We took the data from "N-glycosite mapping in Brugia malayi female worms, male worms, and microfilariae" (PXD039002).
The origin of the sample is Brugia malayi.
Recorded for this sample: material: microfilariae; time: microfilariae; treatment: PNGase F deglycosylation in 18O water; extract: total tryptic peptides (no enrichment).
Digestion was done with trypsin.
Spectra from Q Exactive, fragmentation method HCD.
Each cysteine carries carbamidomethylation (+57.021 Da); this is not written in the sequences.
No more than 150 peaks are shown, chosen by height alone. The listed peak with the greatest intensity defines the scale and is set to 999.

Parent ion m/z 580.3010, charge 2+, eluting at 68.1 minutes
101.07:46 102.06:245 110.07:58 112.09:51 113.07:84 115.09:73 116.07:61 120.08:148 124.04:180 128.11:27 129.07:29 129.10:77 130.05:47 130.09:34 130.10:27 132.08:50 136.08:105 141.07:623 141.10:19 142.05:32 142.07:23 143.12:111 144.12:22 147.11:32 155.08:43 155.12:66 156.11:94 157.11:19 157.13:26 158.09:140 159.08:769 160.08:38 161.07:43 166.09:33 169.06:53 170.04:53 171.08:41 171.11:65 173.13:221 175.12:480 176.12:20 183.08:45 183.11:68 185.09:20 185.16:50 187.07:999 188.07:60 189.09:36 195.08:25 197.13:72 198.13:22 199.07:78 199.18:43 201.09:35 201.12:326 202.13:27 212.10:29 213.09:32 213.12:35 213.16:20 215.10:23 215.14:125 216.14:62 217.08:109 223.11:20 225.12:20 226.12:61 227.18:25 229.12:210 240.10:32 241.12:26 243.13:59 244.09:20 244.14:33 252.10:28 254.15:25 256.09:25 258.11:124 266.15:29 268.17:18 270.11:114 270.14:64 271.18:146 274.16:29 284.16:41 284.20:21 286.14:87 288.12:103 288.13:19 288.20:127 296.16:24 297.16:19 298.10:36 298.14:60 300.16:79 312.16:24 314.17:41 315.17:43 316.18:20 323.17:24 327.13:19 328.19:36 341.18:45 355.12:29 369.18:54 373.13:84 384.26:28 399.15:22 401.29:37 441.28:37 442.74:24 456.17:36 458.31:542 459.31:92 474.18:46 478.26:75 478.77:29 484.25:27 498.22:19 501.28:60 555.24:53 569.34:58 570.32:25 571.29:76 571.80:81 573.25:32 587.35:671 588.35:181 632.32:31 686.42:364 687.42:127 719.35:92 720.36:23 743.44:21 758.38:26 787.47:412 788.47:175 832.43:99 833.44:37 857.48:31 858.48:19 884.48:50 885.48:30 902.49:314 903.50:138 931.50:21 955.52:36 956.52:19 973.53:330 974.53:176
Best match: GEADTVEGLLR - 0.99
Chemical formula: C48H82N14O19
Cleavages seen: 9 of 10
Protein's organism: Brugia malayi
Order not fixed by the main ion series: G1-E2
What each peak is: 187.07 b(2); 159.08 a(2); 587.35 y(5); 458.31 y(4); 175.12 y(1); 787.47 y(7); 686.42 y(6); 973.53 y(9); 201.12 internal-TV; 902.49 y(8); 102.06 E immonium; 173.13 internal-TV-CO; 229.12 internal-VE; 588.35 y(5) isotope; 974.53 y(9) isotope; 788.47 y(7) isotope; 271.18 y(2)-NH3; 158.09 y(1)-NH3; 903.50 y(8) isotope; 288.20 y(2); 687.42 y(6) isotope; 258.11 b(3); 270.11 internal-ADT-H2O; 143.12 internal-GL-CO; 217.08 internal-DT; 288.12 internal-ADT; 459.31 y(4) isotope; 286.14 internal-VEG; 373.13 b(4); 571.80 parent-H2O++ isotope; 300.16 internal-EGL; 199.07 internal-DT-H2O; 571.29 parent-H2O++; 478.26 y(9)-H2O++; 183.11 internal-TV-H2O; 171.11 internal-GL; 188.07 b(2) isotope; 569.34 y(5)-H2O; 555.24 b(6)-H2O; 169.06 b(2)-H2O; 112.09 R-NH3 immonium; 884.48 y(8)-H2O; 474.18 b(5); 183.08 internal-EA-H2O; 199.18 internal-LL-CO; 160.08 a(2) isotope; 441.28 y(4)-NH3; 401.29 y(3); 456.17 b(5)-H2O; 955.52 y(9)-H2O; 189.09 internal-DT-CO; 201.09 internal-EA; 573.25 b(6); 240.10 b(3)-H2O; 885.48 y(8)-H2O isotope; 478.77 y(9)-H2O++ isotope; 355.12 b(4)-H2O; 384.26 y(3)-NH3; 202.13 internal-TV isotope; 227.18 internal-LL; 570.32 y(5)-NH3; 442.74 y(8)-H2O++; 144.12 internal-GL-CO isotope; 284.20 internal-GLL; 176.12 y(1) isotope; 157.11 y(1)-H2O